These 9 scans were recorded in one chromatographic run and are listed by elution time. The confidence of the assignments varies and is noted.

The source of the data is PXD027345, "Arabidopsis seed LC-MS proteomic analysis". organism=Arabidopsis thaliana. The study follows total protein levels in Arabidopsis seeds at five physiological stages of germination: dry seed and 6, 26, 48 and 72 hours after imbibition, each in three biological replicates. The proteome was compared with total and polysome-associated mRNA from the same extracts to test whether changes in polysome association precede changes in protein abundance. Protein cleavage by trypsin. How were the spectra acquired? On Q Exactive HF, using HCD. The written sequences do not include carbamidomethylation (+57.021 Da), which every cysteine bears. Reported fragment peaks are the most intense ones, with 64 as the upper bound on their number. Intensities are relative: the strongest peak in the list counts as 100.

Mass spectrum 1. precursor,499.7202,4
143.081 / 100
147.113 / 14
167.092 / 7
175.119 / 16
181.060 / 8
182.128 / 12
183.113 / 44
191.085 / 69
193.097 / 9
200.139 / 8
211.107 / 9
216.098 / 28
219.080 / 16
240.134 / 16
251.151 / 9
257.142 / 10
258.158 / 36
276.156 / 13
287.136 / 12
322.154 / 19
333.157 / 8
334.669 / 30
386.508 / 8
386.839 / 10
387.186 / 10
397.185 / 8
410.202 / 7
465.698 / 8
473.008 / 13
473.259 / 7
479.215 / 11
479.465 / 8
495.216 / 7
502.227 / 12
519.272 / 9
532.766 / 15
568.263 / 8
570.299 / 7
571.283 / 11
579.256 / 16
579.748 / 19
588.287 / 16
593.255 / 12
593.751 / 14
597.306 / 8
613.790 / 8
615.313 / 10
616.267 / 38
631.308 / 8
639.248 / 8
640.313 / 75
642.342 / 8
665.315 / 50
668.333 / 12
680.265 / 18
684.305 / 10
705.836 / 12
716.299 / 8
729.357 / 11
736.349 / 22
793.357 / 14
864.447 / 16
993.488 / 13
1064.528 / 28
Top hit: QVEAHHFCGHINEDM(ox)R [0.90]
Mass error: +2.1 ppm; From protein: Oil body-associated protein 1A (OBAP1A, Q9ZVY7); Protein positions: 60-75
Fragment ions:
* 175.119 = y1
* 200.139 = a2
* 211.107 = b2-NH3
* 258.158 = y2-CH4SO
* 322.154 = y2
* 397.185 = y6²⁺
* 410.202 = b4-H2O
* 495.216 = precursor-H2O⁴⁺
* 502.227 = y4-CH4SO
* 593.255 = b10-H2O²⁺
* 593.751 = b10-NH3²⁺
* 616.267 = y5-CH4SO
* 639.248 = y10-NH3²⁺
* 680.265 = y5
* 684.305 = y11-CH4SO²⁺
* 716.299 = y11²⁺
* 729.357 = y6-CH4SO
* 793.357 = y6

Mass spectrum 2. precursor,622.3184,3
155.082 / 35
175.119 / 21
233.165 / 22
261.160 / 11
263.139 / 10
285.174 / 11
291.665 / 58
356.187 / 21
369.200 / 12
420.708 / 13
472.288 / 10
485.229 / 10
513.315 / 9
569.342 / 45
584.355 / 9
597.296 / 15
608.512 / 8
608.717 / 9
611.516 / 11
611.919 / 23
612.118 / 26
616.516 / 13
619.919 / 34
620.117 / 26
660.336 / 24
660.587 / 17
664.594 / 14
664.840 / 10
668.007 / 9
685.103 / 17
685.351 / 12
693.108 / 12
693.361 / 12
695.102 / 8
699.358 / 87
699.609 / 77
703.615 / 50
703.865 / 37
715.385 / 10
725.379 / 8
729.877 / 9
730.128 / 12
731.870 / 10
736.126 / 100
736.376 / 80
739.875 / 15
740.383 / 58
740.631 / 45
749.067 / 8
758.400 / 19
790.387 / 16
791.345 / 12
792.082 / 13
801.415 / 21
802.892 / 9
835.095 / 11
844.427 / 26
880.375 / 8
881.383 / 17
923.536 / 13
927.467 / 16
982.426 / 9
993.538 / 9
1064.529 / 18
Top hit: LFCDKDYPEKPPTVR [0.90]
Mass error: +7.7 ppm
Fragment ions:
* 175.119 = y1
* 233.165 = a2
* 261.160 = b2
* 285.174 = y5²⁺
* 472.288 = y4
* 569.342 = y5
* 802.892 = y13²⁺
* 923.536 = y8

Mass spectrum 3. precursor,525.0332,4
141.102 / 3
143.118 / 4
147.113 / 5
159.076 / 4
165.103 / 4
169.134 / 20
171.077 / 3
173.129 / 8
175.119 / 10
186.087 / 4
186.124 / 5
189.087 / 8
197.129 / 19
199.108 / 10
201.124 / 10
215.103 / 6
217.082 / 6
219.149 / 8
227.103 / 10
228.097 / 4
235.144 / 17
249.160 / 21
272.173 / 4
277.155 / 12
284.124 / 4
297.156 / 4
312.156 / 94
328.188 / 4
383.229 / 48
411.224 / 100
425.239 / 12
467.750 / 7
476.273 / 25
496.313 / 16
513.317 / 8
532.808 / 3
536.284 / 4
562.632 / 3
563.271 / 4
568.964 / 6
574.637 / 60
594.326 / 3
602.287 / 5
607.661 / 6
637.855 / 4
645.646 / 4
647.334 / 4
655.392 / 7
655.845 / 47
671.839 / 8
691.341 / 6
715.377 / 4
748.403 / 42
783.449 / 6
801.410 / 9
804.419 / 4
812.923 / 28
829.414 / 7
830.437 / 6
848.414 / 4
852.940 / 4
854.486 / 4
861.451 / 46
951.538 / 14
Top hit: IYVPEGKPLRDNPNESLR [0.90]
Mass error: +1.1 ppm
Fragment ions:
* 175.119 = y1
* 249.160 = a2
* 277.155 = b2
* 284.124 = int. PEG
* 574.637 = y15³⁺
* 607.661 = y16³⁺
* 647.334 = y11-NH3²⁺
* 655.845 = y11²⁺
* 715.377 = y6
* 748.403 = y13²⁺
* 812.923 = y14²⁺
* 829.414 = y7
* 852.940 = b15-H2O²⁺
* 861.451 = y15²⁺

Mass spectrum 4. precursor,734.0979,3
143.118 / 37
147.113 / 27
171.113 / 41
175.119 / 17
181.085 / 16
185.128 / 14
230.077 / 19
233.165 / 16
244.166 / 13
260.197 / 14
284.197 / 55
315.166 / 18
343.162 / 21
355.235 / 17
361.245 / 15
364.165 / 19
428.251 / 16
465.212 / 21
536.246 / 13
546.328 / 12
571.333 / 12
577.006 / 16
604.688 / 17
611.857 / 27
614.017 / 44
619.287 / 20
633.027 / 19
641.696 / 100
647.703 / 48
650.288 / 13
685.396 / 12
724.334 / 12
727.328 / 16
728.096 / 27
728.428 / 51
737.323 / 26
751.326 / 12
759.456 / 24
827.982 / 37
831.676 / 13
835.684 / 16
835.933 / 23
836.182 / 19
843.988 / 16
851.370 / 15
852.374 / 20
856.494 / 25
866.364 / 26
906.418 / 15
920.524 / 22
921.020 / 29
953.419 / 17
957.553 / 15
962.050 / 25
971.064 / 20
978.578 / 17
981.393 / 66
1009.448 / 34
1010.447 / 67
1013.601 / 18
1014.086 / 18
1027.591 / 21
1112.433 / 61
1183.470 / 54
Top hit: IFPRPTSGPLRPVVHGQTLK [0.90]
Mass error: +3.6 ppm
Fragment ions:
* 147.113 = y1
* 233.165 = a2
* 260.197 = y2
* 343.162 = int. PTSG
* 361.245 = y3
* 546.328 = y5
* 611.857 = b11²⁺
* 728.096 = precursor-H2O³⁺
* 728.428 = precursor-NH3³⁺
* 759.456 = b14²⁺
* 827.982 = b15²⁺
* 843.988 = y16²⁺
* 856.494 = b16²⁺
* 920.524 = b17²⁺
* 921.020 = b17²⁺+i
* 962.050 = b18-H2O²⁺
* 978.578 = y9
* 1027.591 = b19²⁺

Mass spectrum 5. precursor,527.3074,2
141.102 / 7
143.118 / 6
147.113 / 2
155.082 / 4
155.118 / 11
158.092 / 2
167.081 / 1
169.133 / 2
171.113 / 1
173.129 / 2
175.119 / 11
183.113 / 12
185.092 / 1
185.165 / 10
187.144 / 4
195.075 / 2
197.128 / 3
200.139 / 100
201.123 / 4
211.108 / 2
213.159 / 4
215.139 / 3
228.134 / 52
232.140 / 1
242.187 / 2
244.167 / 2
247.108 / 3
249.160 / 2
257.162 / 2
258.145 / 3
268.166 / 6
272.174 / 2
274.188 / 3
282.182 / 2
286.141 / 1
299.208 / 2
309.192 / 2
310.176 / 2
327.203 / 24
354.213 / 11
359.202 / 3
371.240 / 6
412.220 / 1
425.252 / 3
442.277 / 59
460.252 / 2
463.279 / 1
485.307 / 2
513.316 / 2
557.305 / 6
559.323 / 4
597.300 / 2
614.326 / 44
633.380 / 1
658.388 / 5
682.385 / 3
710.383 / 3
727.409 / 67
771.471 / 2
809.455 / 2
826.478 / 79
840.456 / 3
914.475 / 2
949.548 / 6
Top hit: NIVIGDAPVR [0.99]
Mass error: +2.3 ppm
Fragment ions:
* 143.118 = int. IG-CO
* 158.092 = y1-NH3
* 169.133 = int. PV-CO
* 171.113 = int. IG
* 175.119 = y1
* 185.165 = int. IV-CO
* 197.128 = int. PV
* 200.139 = a2
* 211.108 = b2-NH3
* 213.159 = int. IV
* 228.134 = b2
* 257.162 = y2-NH3
* 268.166 = int. APV
* 274.188 = y2
* 286.141 = int. IGD
* 299.208 = a3
* 309.192 = b3-H2O
* 310.176 = b3-NH3
* 327.203 = b3
* 354.213 = y3-NH3
* 371.240 = y3
* 425.252 = y4-NH3
* 442.277 = y4
* 557.305 = y5
* 597.300 = y6-NH3
* 614.326 = y6
* 710.383 = y7-NH3
* 727.409 = y7
* 809.455 = y8-NH3
* 826.478 = y8

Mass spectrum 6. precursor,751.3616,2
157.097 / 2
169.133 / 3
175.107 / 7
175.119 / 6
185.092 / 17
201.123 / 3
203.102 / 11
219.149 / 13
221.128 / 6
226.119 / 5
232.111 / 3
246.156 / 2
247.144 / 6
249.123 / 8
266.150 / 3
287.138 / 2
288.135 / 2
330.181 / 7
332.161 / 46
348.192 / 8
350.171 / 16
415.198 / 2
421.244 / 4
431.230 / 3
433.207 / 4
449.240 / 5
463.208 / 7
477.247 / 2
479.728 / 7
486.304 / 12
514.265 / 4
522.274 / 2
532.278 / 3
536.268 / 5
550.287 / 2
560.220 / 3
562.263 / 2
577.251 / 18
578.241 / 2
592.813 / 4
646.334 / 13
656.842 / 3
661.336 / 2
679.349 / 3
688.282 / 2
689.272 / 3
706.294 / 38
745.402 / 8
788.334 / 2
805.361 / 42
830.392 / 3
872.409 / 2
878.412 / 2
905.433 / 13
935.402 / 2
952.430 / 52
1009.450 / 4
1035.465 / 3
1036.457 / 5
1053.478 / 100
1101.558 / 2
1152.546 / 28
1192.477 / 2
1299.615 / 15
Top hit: TTFVTFVENGCAR [0.99]
Mass error: +3.7 ppm
Fragment ions:
* 175.107 = a2
* 175.119 = y1
* 185.092 = b2-H2O
* 201.123 = int. VT
* 203.102 = b2
* 219.149 = int. FV-CO
* 221.128 = int. TF-CO
* 246.156 = y2
* 247.144 = int. FV
* 249.123 = int. TF
* 330.181 = int. TFV-H2O
* 332.161 = b3-H2O
* 348.192 = int. TFV
* 350.171 = b3
* 421.244 = a4
* 431.230 = b4-H2O
* 449.240 = b4
* 463.208 = y4
* 532.278 = b5-H2O
* 550.287 = b5
* 560.220 = y5-NH3
* 577.251 = y5
* 679.349 = b6-H2O
* 688.282 = y6-H2O
* 689.272 = y6-NH3
* 706.294 = y6
* 788.334 = y7-NH3
* 805.361 = y7
* 935.402 = y8-NH3
* 952.430 = y8
* 1035.465 = y9-H2O
* 1036.457 = y9-NH3
* 1053.478 = y9
* 1152.546 = y10
* 1299.615 = y11

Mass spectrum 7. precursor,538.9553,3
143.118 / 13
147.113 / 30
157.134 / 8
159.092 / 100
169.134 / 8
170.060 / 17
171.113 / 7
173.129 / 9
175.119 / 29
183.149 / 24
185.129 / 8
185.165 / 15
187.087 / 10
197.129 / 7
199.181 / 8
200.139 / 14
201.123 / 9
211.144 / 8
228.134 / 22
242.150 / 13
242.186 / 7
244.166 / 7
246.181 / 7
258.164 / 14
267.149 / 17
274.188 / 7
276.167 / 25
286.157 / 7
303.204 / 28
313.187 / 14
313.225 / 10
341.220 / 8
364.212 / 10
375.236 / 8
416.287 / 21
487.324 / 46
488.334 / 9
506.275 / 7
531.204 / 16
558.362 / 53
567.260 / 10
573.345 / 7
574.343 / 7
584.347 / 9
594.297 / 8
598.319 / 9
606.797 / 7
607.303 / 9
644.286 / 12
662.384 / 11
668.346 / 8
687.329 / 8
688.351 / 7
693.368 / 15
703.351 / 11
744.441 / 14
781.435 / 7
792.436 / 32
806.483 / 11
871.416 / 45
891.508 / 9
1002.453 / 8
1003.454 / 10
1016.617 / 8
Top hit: GGLLKDDGDWAAIGVK [0.99]
Mass error: +1.7 ppm
Fragment ions:
* 143.118 = int. GL-CO
* 147.113 = y1
* 157.134 = int. AI-CO
* 159.092 = Imm-W
* 171.113 = int. GL
* 185.129 = int. AI
* 200.139 = a3
* 228.134 = b3
* 242.150 = int. AIG
* 242.186 = int. LK
* 244.166 = y5²⁺
* 246.181 = y2
* 303.204 = y3
* 313.187 = int. AAIG
* 313.225 = a4
* 341.220 = b4
* 364.212 = y7-NH3²⁺
* 416.287 = y4
* 487.324 = y5
* 558.362 = y6
* 584.347 = b6
* 744.441 = y7
* 871.416 = b9

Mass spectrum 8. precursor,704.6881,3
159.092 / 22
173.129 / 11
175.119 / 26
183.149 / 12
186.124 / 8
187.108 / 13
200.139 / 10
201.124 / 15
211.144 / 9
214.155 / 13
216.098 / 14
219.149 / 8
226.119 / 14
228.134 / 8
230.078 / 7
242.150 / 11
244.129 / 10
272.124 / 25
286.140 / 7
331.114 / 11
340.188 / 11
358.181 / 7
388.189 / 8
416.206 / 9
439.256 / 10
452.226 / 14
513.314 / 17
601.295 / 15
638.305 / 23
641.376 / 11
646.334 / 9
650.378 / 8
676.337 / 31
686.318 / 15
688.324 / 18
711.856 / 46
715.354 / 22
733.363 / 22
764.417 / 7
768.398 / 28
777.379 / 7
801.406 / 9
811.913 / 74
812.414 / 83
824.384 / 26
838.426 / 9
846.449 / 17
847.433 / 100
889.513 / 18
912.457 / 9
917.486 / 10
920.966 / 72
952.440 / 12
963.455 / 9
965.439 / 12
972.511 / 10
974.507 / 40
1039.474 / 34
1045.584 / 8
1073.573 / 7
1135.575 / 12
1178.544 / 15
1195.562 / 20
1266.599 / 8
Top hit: not identified

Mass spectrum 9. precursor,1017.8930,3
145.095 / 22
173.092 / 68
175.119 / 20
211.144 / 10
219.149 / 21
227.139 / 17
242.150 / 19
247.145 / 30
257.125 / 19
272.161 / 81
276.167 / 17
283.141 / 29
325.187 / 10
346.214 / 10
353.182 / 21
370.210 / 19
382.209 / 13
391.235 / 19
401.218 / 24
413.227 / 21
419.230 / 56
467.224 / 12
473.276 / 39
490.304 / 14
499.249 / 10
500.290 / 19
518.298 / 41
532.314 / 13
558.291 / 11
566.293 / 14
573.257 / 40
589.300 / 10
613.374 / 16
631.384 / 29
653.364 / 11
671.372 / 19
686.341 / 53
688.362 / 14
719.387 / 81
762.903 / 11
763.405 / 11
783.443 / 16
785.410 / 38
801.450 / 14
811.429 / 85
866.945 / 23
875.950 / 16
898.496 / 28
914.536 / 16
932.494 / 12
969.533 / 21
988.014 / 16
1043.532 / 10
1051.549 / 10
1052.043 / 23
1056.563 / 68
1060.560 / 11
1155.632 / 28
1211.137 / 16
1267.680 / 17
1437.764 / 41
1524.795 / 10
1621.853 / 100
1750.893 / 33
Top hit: TAVFVLSTLQQIEPSPGQVSALVLCHTR [0.90]
Mass error: +11.4 ppm
Fragment ions:
* 145.095 = a2
* 173.092 = b2
* 175.119 = y1
* 219.149 = int. VF-CO
* 242.150 = int. LQ
* 247.145 = int. VF
* 257.125 = int. QQ
* 272.161 = b3
* 276.167 = y2
* 283.141 = int. PGQ
* 346.214 = int. VFV
* 370.210 = int. LQQ
* 382.209 = int. PGQV
* 391.235 = a4
* 401.218 = b4-H2O
* 413.227 = y3
* 419.230 = b4
* 467.224 = int. PSPGQ
* 490.304 = a5
* 499.249 = int. QQIE
* 500.290 = b5-H2O
* 518.298 = b5
* 566.293 = int. PSPGQV
* 573.257 = y4
* 613.374 = b6-H2O
* 631.384 = b6
* 686.341 = y5
* 719.387 = y13²⁺
* 762.903 = y14²⁺
* 763.405 = y14²⁺+i
* 785.410 = y6
* 801.450 = b8-H2O
* 811.429 = y15²⁺
* 866.945 = y16-H2O²⁺
* 875.950 = y16²⁺
* 898.496 = y7
* 914.536 = b9-H2O
* 932.494 = y17²⁺
* 969.533 = y8
* 988.014 = y18-NH3²⁺
* 1051.549 = y19-H2O²⁺
* 1052.043 = y19-NH3²⁺
* 1056.563 = y9
* 1060.560 = y19²⁺
* 1155.632 = y10
* 1211.137 = y22²⁺
* 1267.680 = y23²⁺
* 1437.764 = y13
* 1524.795 = y14
* 1621.853 = y15
* 1750.893 = y16